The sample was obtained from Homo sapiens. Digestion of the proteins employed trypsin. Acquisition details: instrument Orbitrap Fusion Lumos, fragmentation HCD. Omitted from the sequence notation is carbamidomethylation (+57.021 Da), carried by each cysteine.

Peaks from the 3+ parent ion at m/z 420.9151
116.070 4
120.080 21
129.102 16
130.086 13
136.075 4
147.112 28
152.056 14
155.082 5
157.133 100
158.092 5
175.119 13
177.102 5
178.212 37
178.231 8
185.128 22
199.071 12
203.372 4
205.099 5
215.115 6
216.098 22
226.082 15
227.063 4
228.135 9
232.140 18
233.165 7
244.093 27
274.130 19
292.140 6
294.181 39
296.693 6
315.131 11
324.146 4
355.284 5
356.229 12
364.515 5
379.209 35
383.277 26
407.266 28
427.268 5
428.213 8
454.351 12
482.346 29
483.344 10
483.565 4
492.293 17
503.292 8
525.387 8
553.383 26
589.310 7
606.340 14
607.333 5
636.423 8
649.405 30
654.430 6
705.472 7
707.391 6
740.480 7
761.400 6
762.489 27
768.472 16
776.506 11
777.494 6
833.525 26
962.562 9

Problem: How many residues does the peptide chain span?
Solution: Residues: 10.

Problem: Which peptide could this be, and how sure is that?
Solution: ALNEALK[+114.0429]LFK, 0.99

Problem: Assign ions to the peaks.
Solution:
- 147.112: y1
- 294.181: y2
- 407.266: y3
- 649.405: y4
- 762.489: y5
- 833.525: y6
- 962.562: y7
- 185.128: b2
- 428.213: b4
- 129.102: y1-H2O
- 130.086: y1-NH3
- 157.133: a2
- 315.131: internal-NEA
- 427.268: internal-ALK[+114.0429]
- 120.080: imm. F

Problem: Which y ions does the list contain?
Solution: y1, y2, y3, y4, y5, y6 and y7.

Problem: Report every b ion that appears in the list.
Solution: b2 and b4.

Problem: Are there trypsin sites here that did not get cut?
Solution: No missed sites.